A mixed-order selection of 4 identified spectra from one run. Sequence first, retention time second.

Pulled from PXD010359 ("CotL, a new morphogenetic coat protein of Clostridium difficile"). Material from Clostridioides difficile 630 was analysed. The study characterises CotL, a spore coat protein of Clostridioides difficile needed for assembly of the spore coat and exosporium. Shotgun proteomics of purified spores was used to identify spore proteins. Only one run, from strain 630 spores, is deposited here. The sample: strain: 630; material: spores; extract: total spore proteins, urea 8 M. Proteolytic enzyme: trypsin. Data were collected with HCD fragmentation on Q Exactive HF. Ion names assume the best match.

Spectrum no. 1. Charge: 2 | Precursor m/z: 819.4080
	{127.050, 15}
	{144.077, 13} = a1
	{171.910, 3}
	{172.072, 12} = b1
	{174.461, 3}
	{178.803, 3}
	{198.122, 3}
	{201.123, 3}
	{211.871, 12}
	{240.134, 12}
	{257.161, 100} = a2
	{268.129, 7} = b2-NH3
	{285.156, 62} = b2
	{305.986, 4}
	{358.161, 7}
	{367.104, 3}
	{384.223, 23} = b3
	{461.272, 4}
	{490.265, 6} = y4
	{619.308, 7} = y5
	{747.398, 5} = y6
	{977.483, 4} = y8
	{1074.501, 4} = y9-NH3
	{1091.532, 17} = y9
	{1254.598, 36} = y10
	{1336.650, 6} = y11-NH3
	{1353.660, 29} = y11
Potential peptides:
#1 (+57.02)-NIVYNTEKETNQK - probable
RT: 27.4 min

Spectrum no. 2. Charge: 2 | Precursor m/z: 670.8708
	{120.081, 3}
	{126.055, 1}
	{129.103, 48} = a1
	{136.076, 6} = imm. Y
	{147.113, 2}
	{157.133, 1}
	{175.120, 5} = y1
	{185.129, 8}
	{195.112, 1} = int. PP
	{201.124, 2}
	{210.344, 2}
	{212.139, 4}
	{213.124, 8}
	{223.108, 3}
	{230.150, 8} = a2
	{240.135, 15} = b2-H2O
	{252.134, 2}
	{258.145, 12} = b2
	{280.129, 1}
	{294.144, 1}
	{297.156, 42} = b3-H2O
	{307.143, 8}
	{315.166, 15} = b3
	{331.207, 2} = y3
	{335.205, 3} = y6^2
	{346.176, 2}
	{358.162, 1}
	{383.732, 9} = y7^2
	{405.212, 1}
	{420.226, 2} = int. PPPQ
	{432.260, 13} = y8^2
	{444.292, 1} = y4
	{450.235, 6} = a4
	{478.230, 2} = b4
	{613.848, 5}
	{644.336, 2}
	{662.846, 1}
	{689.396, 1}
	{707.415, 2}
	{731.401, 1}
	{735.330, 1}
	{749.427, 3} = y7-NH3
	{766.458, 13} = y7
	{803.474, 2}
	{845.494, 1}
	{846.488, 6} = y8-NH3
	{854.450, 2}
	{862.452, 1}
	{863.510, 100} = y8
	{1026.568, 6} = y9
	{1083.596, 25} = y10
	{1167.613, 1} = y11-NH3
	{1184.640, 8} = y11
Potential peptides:
#1 (+57.02)-VTGYPPPQLGVR - probable
RT: 54.3 min

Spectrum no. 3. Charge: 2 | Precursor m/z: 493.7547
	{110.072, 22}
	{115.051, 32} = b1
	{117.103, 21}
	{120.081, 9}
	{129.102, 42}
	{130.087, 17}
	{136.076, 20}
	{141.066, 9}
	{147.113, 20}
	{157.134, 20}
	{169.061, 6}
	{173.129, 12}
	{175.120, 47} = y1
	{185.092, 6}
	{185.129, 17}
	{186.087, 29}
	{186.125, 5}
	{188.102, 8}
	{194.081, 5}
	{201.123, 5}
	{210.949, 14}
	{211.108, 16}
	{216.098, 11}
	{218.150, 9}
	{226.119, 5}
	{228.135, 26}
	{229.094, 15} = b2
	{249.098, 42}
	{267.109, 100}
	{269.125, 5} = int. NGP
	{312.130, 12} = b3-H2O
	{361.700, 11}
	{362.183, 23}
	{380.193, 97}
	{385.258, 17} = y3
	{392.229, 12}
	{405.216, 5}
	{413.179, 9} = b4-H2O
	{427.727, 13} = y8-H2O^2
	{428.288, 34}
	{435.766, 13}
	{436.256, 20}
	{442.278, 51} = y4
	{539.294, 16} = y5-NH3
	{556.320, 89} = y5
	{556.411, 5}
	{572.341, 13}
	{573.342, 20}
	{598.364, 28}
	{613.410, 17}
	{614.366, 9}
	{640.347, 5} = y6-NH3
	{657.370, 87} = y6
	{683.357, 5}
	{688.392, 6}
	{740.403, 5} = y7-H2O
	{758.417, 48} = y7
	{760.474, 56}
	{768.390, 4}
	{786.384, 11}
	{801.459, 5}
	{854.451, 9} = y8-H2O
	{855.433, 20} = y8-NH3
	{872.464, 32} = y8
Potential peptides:
#1 (+43.01)-ANTTNGPIR - probable
RT: 28.3 min

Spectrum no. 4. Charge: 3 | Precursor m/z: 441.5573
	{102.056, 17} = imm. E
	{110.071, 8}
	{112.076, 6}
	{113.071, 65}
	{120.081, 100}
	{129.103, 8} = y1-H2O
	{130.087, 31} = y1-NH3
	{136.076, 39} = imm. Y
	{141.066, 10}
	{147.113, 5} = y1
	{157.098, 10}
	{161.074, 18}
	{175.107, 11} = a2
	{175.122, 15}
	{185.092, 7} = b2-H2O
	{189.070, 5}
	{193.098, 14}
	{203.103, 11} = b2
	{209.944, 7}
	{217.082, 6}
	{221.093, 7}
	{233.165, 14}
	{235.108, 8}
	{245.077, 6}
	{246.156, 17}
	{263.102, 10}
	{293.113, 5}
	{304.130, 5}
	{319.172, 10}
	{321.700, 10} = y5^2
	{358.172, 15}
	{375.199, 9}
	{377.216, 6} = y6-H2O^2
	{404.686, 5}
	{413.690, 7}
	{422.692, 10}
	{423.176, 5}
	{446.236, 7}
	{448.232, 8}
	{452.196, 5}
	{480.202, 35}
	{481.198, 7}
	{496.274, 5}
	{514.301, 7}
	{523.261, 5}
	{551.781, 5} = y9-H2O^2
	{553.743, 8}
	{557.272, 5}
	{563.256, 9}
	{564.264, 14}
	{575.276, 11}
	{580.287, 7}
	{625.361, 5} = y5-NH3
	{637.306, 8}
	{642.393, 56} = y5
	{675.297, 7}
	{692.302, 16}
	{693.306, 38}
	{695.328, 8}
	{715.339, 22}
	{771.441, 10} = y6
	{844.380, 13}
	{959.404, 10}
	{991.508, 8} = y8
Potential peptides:
#1 TTEGYEPLREK - secure
RT: 25.1 min